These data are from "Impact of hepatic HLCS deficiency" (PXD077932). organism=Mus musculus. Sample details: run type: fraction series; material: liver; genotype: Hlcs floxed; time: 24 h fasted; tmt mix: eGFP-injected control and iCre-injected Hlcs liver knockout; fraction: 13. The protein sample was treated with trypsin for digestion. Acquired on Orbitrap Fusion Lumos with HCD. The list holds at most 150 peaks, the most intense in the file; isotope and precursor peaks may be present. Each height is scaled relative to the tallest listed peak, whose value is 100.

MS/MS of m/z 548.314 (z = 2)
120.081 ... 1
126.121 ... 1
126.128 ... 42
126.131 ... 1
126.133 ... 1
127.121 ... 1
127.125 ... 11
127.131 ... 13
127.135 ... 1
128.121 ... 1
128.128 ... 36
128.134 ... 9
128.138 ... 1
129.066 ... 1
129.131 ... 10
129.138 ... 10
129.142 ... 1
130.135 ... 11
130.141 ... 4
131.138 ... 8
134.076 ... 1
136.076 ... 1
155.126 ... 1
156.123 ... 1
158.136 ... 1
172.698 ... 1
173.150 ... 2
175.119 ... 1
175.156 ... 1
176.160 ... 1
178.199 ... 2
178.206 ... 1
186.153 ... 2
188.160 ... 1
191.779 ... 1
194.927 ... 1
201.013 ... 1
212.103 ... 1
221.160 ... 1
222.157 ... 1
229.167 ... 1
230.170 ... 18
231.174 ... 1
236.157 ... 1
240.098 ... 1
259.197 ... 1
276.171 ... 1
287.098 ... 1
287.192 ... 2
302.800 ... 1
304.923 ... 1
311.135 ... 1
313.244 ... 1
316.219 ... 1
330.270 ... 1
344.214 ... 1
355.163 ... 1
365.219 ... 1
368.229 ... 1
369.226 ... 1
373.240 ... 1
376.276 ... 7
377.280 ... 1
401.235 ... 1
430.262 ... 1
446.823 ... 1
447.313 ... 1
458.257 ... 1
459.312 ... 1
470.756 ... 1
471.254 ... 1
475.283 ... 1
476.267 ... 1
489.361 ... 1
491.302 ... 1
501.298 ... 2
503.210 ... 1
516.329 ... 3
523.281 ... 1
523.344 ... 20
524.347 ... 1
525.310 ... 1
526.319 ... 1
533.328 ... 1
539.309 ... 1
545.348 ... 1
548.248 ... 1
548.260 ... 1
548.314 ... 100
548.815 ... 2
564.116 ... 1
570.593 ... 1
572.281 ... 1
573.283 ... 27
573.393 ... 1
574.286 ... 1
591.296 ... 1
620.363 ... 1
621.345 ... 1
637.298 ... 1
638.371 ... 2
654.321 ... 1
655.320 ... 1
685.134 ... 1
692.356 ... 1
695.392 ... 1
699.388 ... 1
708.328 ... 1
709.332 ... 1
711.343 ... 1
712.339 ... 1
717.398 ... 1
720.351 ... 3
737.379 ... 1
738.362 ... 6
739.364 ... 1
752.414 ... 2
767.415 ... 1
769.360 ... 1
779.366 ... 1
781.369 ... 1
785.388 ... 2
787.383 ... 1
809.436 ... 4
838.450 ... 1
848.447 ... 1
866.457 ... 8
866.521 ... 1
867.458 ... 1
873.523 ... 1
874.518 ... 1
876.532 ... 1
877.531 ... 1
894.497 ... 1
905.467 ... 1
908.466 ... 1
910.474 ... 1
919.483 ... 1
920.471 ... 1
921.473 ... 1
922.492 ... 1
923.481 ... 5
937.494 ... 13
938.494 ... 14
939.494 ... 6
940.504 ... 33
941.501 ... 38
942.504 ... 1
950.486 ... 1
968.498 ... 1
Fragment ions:
376.276: y1 +K(+229.16)
523.344: y2 +F
638.371: y3 +D
695.392: y4 +G
752.414: y5 +G
809.436: y6 +G
287.192: b1 +(+229.16)-G
344.214: b2 +G
401.235: b3 +G
458.257: b4 +G
573.283: b5 +D
720.351: b6 +F
620.363: y3-H2O
621.345: y3-NH3
259.197: a1
316.219: a2
373.240: a3
430.262: a4
692.356: a6
539.309: p-H2O(2+)
548.314: p(2+)
287.098: GGGD internal
120.081: imm. F
230.170: intact tag
126.121: reporter
126.128: reporter
126.131: reporter
126.133: reporter
127.121: reporter
127.125: reporter
127.131: reporter
127.135: reporter
128.128: reporter
128.134: reporter
128.138: reporter
129.131: reporter
129.138: reporter
129.142: reporter
130.135: reporter
130.141: reporter
131.138: reporter
231.174: intact tag 13C
377.280: y1 13C
524.347: y2 13C
548.815: p(2+) 13C
574.286: b5 13C
Top hit: (+229.16)-GGGGDFK(+229.16)
Certainty: 99%
Modifications: a TMT 6/10/11-plex tag on the N-terminus and a TMT 6/10/11-plex tag on K7
Matched intensity: 67%
Bonds covered: 6 of 6
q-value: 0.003
Taxon: Mus musculus
Neutral mass: 1094.613 Da
Stretches of unproven order: none